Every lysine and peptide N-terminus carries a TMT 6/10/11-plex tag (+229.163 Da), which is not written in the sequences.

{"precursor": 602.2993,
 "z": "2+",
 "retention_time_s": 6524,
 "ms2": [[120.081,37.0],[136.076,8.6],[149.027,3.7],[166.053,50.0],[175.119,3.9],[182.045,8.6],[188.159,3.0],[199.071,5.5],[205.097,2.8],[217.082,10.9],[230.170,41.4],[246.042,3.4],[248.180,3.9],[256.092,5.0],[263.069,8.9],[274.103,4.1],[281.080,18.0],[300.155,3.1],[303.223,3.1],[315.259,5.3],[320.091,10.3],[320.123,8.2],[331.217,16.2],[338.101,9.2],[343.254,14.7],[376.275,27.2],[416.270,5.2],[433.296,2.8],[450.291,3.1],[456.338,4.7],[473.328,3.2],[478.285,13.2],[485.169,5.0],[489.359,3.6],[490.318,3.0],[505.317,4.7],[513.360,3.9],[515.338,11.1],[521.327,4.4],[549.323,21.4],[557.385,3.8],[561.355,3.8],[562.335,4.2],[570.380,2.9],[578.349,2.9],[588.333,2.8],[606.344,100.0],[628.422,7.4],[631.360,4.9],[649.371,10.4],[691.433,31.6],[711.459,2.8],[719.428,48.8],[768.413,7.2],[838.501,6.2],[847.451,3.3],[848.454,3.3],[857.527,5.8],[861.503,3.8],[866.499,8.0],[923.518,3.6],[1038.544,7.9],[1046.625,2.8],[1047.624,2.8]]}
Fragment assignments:
166.053	y_1 +M(+15.99)
281.080	y_2 +D
338.101	y_3 +G
485.169	y_4 +F
331.217	b_1 +T
478.285	b_2 +F
549.323	b_3 +A
606.344	b_4 +G
719.428	b_5 +I
866.499	b_6 +F
923.518	b_7 +G
1038.544	b_8 +D
217.082	y_2-CH4SO
263.069	y_2-H2O
274.103	y_3-CH4SO
320.091	y_3-H2O
588.333	b_4-H2O
303.223	a_1
450.291	a_2
521.327	a_3
578.349	a_4
691.433	a_5
838.501	a_6
205.097	internal-FG
320.123	internal-FGD
120.081	F immonium
230.170	whole tag
Possible peptides:
1. TFAGIFGDM(+15.99) [high]
Mods: oxidation on M9; Mass error: -0.3 ppm; Intensity explained: 70%; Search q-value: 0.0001; From protein: Synapsin (Syn, Q24546); Taxon: Drosophila melanogaster; Observed mass: 1202.584 Da

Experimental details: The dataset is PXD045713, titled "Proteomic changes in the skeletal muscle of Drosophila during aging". The specimen is from Drosophila melanogaster. Sample details: run type: fraction series; strain: w1118; material: thorax (skeletal muscle), male; mixed conditions: age 1 week and 8 weeks; fraction: 6. For digestion, trypsin was used. Note that the data were acquired on Orbitrap Fusion with HCD fragmentation.